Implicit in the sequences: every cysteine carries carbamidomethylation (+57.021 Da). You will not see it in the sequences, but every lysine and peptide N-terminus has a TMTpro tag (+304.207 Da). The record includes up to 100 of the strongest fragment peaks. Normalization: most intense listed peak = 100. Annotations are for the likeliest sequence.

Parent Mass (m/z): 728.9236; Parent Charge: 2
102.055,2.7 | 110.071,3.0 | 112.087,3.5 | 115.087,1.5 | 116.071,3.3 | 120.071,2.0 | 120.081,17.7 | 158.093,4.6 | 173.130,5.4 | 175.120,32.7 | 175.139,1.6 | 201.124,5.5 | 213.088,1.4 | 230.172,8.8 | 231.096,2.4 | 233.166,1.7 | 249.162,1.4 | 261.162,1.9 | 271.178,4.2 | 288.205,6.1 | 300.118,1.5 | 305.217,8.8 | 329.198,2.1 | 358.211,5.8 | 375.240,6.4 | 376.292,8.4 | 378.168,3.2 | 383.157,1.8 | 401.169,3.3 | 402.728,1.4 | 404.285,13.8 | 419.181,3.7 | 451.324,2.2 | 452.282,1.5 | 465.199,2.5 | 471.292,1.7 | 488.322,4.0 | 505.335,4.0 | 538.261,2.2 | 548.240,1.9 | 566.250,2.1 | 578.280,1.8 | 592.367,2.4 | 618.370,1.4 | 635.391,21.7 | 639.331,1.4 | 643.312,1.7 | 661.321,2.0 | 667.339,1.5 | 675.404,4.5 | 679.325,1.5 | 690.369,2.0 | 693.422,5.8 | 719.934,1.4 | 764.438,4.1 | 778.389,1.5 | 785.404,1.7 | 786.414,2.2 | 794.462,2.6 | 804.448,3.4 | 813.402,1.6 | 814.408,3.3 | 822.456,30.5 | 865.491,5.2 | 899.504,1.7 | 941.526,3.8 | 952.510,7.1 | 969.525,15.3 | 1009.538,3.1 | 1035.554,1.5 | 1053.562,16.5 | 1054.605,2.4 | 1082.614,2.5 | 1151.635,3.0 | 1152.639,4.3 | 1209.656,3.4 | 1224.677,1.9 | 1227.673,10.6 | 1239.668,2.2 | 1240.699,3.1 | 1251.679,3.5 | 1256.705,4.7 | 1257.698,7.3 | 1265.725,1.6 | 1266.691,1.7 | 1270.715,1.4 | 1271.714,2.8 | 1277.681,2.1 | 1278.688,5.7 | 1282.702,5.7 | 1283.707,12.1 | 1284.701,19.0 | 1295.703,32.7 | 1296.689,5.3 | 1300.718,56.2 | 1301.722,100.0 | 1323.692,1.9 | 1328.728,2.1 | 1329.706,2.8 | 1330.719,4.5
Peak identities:
175.12	y1 +R
288.21	y2 +L
375.24	y3 +S
488.32	y4 +I
635.39	y5 +F
764.44	y6 +E
865.49	y7 +T
952.51	y8 +S
1053.56	y9 +T
404.29	b1 +V
505.34	b2 +T
592.37	b3 +S
693.42	b4 +T
822.46	b5 +E
969.53	b6 +F
1082.61	b7 +I
158.09	y1-NH3
271.18	y2-NH3
358.21	y3-NH3
471.29	y4-NH3
618.37	y5-NH3
1035.55	y9-H2O
675.40	b4-H2O
804.45	b5-H2O
1151.64	b8-H2O
376.29	a1
794.46	a5
941.53	a6
378.17	int. TEF
419.18	int. TSTE
465.20	int. STEF
102.06	imm(E)
112.09	imm(R-NH3)
120.08	imm(F)
305.22	whole tag
Ranked matches:
1. VTSTEFISLR	very strong
Modified residues: only the fixed ones
Chemical formula: C59[13C]7H110N14[15N]2O20
Calculated mass: 1455.8258 Da
Precursor error: +4.7 ppm
Intensity explained: 41%
Backbone bonds with an ion: 9 of 9
Protein match: Synaptojanin-1 (Synj1, Q8CHC4)

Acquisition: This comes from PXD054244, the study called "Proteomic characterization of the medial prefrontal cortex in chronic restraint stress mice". organism=Mus musculus. The sample: material: medial prefrontal cortex. Protease: trypsin. Mass spectrometer: Orbitrap Fusion Lumos.